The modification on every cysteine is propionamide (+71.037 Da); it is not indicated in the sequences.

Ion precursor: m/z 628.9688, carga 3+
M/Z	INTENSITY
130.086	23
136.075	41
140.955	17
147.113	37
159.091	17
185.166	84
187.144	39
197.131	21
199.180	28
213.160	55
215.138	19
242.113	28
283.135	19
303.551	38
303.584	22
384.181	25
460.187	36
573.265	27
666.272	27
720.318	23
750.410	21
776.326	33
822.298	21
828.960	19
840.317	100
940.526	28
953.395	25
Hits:
* VLPGSSMLFLCDM(ox)QEK: probable
Modifications: oxidation on M13
Molecular formula: C81H133N19O26S3
Precursor mass error: +0.8 ppm
Intensity explained: 49%
Cleavages seen: 5 of 15
Taxon: Bos taurus
Fragment matches: 147.11 is y1; 666.27 is y5; 840.32 is y6; 953.40 is y7; 213.16 is b2; 130.09 is y1-NH3; 822.30 is y6-H2O; 185.17 is a2; 242.11 is internal PGS; 573.27 is internal PGSSML

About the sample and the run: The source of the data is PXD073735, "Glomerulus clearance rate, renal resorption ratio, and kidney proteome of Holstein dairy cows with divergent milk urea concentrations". The specimen is from Bos taurus. Recorded for this sample: strain: German Holstein; material: kidney cortex and medulla; medium: total mixed ration, 15% crude protein. Digestion of the proteins employed trypsin. Instrument of acquisition: Q Exactive HF.